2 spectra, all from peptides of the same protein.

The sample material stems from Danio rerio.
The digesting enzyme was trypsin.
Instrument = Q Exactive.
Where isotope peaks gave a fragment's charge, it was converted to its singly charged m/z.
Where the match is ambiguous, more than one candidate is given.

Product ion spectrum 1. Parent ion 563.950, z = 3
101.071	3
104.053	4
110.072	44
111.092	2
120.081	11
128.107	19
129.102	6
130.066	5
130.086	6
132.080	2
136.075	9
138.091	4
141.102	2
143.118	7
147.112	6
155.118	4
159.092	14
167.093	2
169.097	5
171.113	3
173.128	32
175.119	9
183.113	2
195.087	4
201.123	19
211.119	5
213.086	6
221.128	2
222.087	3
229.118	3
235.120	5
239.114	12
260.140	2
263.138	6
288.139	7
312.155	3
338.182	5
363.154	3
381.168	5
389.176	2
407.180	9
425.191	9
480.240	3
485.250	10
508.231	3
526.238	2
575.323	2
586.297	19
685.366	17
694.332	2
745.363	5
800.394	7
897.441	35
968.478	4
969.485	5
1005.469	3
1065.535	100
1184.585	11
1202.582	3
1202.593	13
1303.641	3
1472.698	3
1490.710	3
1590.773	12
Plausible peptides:
* VTWTHPAPDVTFYR (99%)
Peaks accounted for: 110.072 imm. H; 120.081 imm. F; 136.075 imm. Y; 141.102 int PA-CO; 159.092 imm. W; 169.097 int PA; 173.128 a2; 175.119 y1; 183.113 b2-H2O; 201.123 b2; 211.119 int TH-CO; 213.086 int PD; 235.120 int HP; 239.114 int TH; 312.155 int PDV; 338.182 y2; 407.180 int WTH-H2O; 425.191 int WTH; 485.250 y3; 526.238 int TWTH; 586.297 y4; 685.366 y5; 745.363 y12^2; 800.394 y6; 897.441 y7; 968.478 y8; 969.485 y8 iso1; 1005.469 b9; 1065.535 y9; 1184.585 y10-H2O; 1202.593 y10; 1303.641 y11; 1472.698 y12-NH3; 1590.773 y13

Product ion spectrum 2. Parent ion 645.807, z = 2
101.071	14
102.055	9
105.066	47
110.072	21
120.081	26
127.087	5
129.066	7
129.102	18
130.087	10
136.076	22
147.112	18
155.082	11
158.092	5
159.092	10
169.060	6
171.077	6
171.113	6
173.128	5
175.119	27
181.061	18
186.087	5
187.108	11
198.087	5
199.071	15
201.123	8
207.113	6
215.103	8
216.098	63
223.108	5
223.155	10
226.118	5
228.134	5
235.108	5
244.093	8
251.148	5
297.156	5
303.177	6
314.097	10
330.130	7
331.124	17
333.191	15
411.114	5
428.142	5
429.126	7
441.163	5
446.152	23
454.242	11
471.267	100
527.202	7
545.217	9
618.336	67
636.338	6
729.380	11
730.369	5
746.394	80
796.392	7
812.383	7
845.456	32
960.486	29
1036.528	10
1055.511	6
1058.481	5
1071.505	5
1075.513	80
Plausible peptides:
* SQDDVQFPAQR (99%)
Peaks accounted for: 101.071 imm. Q; 120.081 imm. F; 158.092 y1-NH3; 175.119 y1; 187.108 int DV-CO; 198.087 b2-H2O; 199.071 b2-NH3; 215.103 int DV; 216.098 b2; 228.134 int VQ; 244.093 int QD; 297.156 int PAQ; 303.177 y2; 314.097 b3-NH3; 330.130 int DDV; 331.124 b3; 428.142 b4-H2O; 429.126 b4-NH3; 446.152 b4; 454.242 y4-NH3; 471.267 y4; 545.217 b5; 618.336 y5; 746.394 y6; 845.456 y7; 960.486 y8; 1058.481 y9-NH3; 1075.513 y9

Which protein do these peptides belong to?
Collagen alpha-1(XIV) chain isoform X4 (col14a1b, A0AC58HZE6).